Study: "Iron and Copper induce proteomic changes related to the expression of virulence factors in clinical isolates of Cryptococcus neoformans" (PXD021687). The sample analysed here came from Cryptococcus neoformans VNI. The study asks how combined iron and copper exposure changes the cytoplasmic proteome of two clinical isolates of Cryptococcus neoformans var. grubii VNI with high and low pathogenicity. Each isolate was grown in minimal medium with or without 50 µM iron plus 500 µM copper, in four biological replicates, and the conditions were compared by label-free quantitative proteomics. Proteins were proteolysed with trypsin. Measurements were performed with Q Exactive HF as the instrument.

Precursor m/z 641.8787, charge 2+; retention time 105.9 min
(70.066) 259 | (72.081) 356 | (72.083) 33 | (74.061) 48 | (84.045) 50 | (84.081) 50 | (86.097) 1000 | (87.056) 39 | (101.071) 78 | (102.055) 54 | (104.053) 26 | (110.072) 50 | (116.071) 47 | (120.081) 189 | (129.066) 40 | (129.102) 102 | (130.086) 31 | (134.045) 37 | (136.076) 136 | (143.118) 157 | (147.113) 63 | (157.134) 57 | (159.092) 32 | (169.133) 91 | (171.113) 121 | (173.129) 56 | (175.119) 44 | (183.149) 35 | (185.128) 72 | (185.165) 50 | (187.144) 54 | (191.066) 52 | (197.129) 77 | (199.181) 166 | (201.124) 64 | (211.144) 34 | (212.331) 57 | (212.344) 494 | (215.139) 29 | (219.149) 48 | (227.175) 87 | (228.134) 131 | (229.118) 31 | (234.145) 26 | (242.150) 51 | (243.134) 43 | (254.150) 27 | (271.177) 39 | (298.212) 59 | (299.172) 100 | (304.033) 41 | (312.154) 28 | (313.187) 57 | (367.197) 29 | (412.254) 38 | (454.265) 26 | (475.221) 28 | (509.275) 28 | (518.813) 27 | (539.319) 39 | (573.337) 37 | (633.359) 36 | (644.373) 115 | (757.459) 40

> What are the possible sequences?
AVGALNIADAVLR, almost certain

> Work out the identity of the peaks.
175.119 [y1+]; 573.337 [y5+]; 644.373 [y6+]; 757.459 [y7+]; 171.113 [b2+]; 228.134 [b3+]; 299.172 [b4+]; 412.254 [b5+]; 271.177 [y2-NH3+]; 509.275 [b6-NH3+]; 143.118 [a2+]; 633.359 [prec-NH3++]; 242.150 [GAL internal]; 72.081 [imm V]; 86.097 [imm L/I]; 87.056 [imm N]

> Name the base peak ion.
The ion imm L/I gives the peak at m/z 86.097; it corresponds to the immonium ion of leucine or isoleucine.

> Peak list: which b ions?
b2, b3, b4 and b5.

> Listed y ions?
y1, y5, y6 and y7.

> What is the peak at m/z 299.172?
At m/z 299.172: b4+, corresponding to the first 4 residues (AVGA), charge 1+.